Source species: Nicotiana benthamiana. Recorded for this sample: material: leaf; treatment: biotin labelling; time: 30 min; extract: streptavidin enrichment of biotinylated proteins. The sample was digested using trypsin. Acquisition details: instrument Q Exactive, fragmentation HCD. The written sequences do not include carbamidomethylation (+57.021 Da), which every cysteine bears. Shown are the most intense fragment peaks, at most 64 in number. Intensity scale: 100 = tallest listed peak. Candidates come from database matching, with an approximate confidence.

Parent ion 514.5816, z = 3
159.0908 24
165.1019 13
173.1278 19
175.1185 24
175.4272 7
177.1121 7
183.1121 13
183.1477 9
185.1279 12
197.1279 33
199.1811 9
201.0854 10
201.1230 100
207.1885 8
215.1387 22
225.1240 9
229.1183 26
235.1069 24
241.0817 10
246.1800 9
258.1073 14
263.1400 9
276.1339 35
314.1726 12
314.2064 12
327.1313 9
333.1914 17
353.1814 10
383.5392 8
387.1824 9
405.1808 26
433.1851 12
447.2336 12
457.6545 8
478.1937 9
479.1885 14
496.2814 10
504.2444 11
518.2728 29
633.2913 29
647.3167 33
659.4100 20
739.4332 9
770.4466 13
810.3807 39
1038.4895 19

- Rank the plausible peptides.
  {"DIFQEVYEANWK": 0.99}

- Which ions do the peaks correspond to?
  imm. W at 159.0908, EA internal at 201.0854, a2 at 201.1230, b2 at 229.1183, QE internal at 258.1073, VY internal at 263.1400, FQ internal at 276.1339, y2 at 333.1914, y3 at 447.2336, YEAN internal at 478.1937, b4 at 504.2444, y4 at 518.2728, b5 at 633.2913, y5 at 647.3167, y6 at 810.3807, y8 at 1038.4895

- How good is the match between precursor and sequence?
  The error is +2.0 ppm relative to the theoretical m/z of 514.5805.